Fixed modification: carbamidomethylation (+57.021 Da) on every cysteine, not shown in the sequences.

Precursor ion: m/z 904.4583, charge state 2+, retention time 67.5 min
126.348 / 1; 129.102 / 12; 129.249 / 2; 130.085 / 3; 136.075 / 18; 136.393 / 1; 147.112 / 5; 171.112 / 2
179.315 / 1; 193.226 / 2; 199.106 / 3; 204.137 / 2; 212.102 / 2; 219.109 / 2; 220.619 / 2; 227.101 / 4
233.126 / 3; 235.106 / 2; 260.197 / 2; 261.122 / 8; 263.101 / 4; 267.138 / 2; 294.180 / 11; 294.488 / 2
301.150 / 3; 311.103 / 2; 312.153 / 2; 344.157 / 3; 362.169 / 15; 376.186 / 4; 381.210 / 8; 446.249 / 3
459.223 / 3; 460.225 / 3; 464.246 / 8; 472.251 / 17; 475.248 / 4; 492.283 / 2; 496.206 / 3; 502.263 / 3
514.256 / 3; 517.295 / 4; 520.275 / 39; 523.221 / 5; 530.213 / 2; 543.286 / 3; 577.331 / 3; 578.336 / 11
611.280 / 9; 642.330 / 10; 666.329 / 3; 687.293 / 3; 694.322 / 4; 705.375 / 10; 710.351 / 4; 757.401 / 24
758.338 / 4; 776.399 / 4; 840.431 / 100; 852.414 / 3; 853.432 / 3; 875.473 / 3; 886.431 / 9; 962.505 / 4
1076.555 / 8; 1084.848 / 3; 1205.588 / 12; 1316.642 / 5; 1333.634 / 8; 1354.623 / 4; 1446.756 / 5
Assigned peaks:
mz,ion
129.102,y1-H2O
130.085,y1-NH3
136.075,imm. Y
147.112,y1
171.112,a2
199.106,b2
260.197,y2
301.150,int(NSV)
344.157,b3-H2O
362.169,b3
475.248,b4
502.263,int(PYLQ)
517.295,y4
705.375,y6
776.399,y7
875.473,y8
962.505,y9
1076.555,y10
1205.588,y11
1316.642,y12-NH3
1333.634,y12
1446.756,y13
Top hit: TPYLQENSVASTEQIK (very high)
Molecular formula: C78H126N20O29 | Monoisotopic mass: 1806.9000 Da | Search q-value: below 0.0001 | Protein's organism: Mytilus edulis | Measured neutral mass: 1806.902 Da | Order not shown by the fragments: T1-P2, S11-T12, E13-Q14

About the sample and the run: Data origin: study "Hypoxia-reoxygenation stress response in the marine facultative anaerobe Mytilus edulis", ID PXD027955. Material from Mytilus edulis was analysed. Recorded for this sample: material: digestive gland mitochondria; extract: phosphoprotein enrichment; treatment: normoxic control. Proteins were subjected to digestion with trypsin. Which instrument? Q Exactive.